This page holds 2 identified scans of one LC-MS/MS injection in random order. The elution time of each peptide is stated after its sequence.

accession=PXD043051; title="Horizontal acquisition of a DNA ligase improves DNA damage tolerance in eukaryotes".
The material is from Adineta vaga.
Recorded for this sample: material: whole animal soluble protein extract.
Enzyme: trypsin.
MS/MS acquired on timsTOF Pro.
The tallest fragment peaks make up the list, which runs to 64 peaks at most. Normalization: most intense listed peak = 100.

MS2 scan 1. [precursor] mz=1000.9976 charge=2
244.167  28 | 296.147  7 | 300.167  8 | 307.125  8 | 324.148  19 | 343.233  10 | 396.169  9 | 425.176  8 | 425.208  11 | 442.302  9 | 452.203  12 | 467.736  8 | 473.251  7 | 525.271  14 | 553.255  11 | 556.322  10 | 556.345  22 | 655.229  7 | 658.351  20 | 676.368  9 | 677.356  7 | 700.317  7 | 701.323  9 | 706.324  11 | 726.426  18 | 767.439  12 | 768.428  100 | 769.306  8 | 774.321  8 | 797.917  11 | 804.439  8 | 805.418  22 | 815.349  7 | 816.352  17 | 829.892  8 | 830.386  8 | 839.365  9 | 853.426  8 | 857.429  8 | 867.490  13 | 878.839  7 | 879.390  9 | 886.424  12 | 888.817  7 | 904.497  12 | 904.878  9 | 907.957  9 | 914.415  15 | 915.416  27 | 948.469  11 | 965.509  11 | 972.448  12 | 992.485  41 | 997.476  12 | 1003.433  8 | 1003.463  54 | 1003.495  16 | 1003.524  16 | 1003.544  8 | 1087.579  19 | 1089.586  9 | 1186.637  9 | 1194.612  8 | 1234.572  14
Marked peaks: 244.167 (y2), 296.147 (a2), 324.148 (b2), 343.233 (y3), 442.302 (y4), 452.203 (b3), 525.271 (int. PN[Deamidated]NVV), 553.255 (b4), 556.345 (y5), 700.317 (b5), 768.428 (y7), 815.349 (b6), 829.892 (b14²⁺), 867.490 (y8), 886.424 (a7), 907.957 (y16²⁺), 914.415 (b7), 992.485 (precursor-NH3²⁺), 1087.579 (y10), 1186.637 (y11)
Top candidate: WHQTFDVGYVPN[Deamidated]NVVPK (fairly confident, 95%)
Elution time: 60.0 minutes

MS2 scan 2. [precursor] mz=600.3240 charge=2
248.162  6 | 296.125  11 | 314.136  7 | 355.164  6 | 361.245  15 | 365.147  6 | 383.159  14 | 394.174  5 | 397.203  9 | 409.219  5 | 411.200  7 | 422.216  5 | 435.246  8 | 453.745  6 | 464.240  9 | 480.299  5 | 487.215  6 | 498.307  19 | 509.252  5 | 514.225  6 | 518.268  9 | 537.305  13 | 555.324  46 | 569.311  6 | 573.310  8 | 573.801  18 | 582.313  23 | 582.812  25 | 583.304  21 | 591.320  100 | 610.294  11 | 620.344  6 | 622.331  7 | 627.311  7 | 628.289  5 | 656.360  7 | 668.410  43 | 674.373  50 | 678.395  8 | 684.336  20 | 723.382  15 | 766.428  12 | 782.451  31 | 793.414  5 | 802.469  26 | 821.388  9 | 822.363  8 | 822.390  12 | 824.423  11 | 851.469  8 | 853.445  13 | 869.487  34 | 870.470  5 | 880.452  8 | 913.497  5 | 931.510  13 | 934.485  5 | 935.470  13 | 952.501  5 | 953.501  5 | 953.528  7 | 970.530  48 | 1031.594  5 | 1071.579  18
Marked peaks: 248.162 (y2), 314.136 (b3-NH3), 361.245 (y3), 409.219 (int. GHLT), 411.200 (b8-H2O²⁺), 422.216 (int. NLGH), 435.246 (y8²⁺), 480.299 (y4-H2O), 498.307 (y4), 514.225 (b5-H2O), 518.268 (b10-H2O²⁺), 555.324 (y5), 591.320 (precursor-H2O²⁺), 627.311 (b6-H2O), 628.289 (b6-NH3), 668.410 (y6), 684.336 (b7-H2O), 782.451 (y7), 821.388 (b8-H2O), 822.363 (b8-NH3), 851.469 (y8-H2O), 869.487 (y8), 934.485 (b9-H2O), 935.470 (b9-NH3), 952.501 (b9), 953.501 (y9-NH3), 970.530 (y9), 1071.579 (y10)
Top candidate: QTTSNLGHLTK (confident, 99%)
Elution time: 9.3 minutes